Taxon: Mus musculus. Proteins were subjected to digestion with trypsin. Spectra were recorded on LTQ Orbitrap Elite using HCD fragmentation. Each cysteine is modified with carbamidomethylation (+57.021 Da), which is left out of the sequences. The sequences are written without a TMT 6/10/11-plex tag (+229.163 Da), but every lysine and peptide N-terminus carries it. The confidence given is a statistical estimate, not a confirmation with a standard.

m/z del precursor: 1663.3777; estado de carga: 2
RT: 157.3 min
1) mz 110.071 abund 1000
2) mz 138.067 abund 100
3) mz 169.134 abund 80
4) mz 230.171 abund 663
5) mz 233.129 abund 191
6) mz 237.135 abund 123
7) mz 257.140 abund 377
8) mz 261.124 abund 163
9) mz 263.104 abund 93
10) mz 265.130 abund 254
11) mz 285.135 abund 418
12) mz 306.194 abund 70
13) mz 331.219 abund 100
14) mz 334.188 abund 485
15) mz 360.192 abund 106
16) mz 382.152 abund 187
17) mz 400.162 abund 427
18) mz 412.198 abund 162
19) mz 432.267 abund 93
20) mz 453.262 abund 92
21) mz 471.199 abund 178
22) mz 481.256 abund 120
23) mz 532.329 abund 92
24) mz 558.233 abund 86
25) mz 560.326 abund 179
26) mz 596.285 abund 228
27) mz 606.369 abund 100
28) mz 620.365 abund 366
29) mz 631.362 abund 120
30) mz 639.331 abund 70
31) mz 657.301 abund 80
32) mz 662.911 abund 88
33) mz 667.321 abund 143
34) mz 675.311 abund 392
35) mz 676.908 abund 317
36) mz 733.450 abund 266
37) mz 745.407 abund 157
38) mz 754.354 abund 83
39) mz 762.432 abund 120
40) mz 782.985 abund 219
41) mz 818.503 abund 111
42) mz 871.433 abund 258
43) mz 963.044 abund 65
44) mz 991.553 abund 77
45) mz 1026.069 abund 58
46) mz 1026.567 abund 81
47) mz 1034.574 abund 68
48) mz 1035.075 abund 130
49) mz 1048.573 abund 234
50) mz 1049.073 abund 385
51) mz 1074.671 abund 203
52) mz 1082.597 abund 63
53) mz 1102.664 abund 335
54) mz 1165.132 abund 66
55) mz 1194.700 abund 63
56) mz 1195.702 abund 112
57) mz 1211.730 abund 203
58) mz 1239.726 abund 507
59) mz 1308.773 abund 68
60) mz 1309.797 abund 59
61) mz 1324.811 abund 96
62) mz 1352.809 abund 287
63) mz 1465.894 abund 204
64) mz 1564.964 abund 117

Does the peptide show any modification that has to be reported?
No modifications to list.

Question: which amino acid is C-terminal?
V (valine).

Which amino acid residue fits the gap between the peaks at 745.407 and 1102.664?
gap=357.257; residue=lysine (K) with a TMT 6/10/11-plex tag; residue mass=357.258

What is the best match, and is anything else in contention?
TTQANKHIIVACEGNPYVPVHFDASV, 0.99

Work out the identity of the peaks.
immonium H: 110.07
whole tag: 230.17
b_7: 1239.73
internal PVH: 334.19
internal HFD: 400.16
y_6: 675.31
b_15(2+) iso1: 1049.07
b_6: 1102.66
b_8: 1352.81
y_8: 871.43
b_15(2+): 1048.57
internal PVHFD: 596.29
b_9: 1465.89
a_7: 1211.73
a_6: 1074.67
b_3: 560.33
internal HFDA: 471.20
b_5: 745.41
internal PVHFDA: 667.32
internal PVHF: 481.26
b_4: 631.36
b_10: 1564.96
internal PYV: 360.19
b_1: 331.22
a_8: 1324.81
b_2: 432.27
a_3: 532.33
y_6-18: 657.30
b_14(2+): 991.55
b_13(2+): 963.04

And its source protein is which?
Ribonuclease pancreatic (RNASE1, P61823, Bos taurus), residues 125 to 150.